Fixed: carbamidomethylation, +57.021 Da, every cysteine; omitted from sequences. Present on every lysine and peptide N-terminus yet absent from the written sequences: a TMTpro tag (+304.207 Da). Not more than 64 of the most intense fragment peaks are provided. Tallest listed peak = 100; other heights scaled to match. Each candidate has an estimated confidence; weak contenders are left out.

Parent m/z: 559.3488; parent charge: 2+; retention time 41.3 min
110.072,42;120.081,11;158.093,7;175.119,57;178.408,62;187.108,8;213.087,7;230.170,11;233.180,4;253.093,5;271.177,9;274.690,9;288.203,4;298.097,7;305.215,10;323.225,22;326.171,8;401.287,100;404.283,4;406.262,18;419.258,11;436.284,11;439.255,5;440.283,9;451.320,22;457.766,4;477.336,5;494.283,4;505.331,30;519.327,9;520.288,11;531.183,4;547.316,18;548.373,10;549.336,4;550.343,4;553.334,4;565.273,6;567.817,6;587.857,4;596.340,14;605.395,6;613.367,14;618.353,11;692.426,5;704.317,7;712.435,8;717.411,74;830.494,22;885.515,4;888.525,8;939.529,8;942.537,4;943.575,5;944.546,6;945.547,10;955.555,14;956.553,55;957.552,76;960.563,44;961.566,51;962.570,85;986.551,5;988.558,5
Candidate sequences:
1) TVPDLLR (prob. 0.95)
Chemical formula: C44[13C]7H89N11[15N]2O14
Calculated mass: 1116.6827 Da
Error: +0.3 ppm
Explained intensity: 35%
Bonds covered: 5 of 6
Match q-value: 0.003
Protein match: Serine--tRNA ligase, mitochondrial (SARS2, Q9NP81)
Residues: 259-265
Cleavage: one end was not made by the enzyme
Fragment assignments: 158.093 = y1-NH3; 175.119 = y1; 271.177 = y2-NH3; 288.203 = y2; 305.215 = intact tag; 326.171 = int PDL; 401.287 = y3; 406.262 = b1; 439.255 = int PDLL; 477.336 = a2; 505.331 = b2; 550.343 = precursor-H2O++; 596.340 = y5-NH3; 613.367 = y5; 712.435 = y6; 717.411 = b4; 830.494 = b5; 943.575 = b6

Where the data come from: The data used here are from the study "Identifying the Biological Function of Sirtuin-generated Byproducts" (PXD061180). The sample was sourced from Homo sapiens. Sample conditions: strain: HCT116; material: cell lysate; extract: soluble fraction after 48-58 °C heat gradient; multiplexed treatments: water control, O-acetyl-ADP-ribose, ADP-ribose, nicotinamide, NAD, AMP (1 mM each). The peptides come from proteins digested with trypsin. Acquisition details: instrument Orbitrap Fusion Lumos, fragmentation HCD.